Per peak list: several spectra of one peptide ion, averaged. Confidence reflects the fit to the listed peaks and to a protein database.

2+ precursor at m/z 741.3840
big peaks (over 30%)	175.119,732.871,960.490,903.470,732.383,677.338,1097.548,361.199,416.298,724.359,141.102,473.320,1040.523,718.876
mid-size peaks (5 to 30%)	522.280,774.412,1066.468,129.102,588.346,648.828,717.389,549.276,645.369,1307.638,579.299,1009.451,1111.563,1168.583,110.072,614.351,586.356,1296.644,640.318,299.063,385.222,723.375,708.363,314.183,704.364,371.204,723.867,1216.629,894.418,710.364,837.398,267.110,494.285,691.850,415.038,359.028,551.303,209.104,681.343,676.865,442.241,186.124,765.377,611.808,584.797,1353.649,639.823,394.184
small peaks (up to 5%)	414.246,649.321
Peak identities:
175.119	y1
732.871	prec-NH3(2+)
960.490	y7
732.383	prec-H2O(2+)
677.338	y11(2+)
1097.548	y8
473.320	y3
522.280	b5
774.412	y6
588.346	y4
648.828	y10(2+)
549.276	y8(2+)
645.369	y5
1307.638	b11
1009.451	b9
1168.583	y9
110.072	H immonium
1296.644	y10
640.318	y10-NH3(2+)
385.222	b4
708.363	b6
314.183	b3
894.418	b8
837.398	b7
494.285	a5
209.104	internal AH
186.124	b2
584.797	y9(2+)
639.823	y10-H2O(2+)
394.184	internal GQAH
649.321	y10(2+)+i
Peptide call: KGQAHWEGDIK(cam)R
Match confidence: about even
Alternative assignments: KGQAHWEGD(cam)IKR [less likely]; KGQAH(cam)WEGDIKR [less likely]
The peaks do not settle the modification site.

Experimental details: Sample source (organism): Escherichia coli. The method of fragmentation was HCD.